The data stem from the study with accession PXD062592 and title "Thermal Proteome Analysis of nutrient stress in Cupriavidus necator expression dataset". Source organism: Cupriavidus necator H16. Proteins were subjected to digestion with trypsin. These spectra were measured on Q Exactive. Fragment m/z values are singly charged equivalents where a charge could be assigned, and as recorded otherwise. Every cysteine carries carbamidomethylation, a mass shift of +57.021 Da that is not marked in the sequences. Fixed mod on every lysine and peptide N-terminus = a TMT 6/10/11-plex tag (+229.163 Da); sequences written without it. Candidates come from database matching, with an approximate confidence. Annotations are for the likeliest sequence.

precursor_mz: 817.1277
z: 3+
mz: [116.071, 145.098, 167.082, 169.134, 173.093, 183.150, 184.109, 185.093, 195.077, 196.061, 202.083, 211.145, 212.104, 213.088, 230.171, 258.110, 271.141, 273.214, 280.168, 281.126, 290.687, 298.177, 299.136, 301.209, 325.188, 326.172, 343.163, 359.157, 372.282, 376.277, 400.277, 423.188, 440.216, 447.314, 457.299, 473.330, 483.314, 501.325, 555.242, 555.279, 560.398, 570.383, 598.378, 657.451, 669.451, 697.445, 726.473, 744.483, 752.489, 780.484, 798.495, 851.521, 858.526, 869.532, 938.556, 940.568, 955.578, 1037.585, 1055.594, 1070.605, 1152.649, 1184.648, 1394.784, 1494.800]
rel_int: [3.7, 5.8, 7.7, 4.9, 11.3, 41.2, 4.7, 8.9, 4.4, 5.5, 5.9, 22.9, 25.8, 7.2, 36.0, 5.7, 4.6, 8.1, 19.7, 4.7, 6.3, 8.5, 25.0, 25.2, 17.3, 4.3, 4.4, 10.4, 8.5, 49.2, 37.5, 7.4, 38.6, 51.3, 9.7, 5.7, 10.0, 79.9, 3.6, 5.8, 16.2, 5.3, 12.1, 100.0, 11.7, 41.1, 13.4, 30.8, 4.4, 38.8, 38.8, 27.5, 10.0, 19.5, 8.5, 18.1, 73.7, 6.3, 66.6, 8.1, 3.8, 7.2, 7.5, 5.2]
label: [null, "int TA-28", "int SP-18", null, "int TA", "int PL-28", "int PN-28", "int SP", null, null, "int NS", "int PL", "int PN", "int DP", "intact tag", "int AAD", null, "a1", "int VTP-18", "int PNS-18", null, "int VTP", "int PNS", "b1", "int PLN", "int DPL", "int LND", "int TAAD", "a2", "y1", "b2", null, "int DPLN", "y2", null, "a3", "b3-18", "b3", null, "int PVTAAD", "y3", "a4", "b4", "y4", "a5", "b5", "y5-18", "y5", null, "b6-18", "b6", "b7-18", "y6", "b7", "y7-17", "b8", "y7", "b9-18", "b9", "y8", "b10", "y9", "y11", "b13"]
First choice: AVTPVTAADPLNDPNSPLAK
Match confidence: very high
PTMs: only the fixed ones; Elemental formula: C103[13C]8H183N25[15N]2O34; Precursor error: -0.7 ppm; Explained intensity: 96%; Protein match: Peptidoglycan-associated lipoprotein (opcL, Q0K7W6); Position in protein: 44-63; Precursor neutral mass: 2448.361 Da; Residues whose order the peaks leave open: none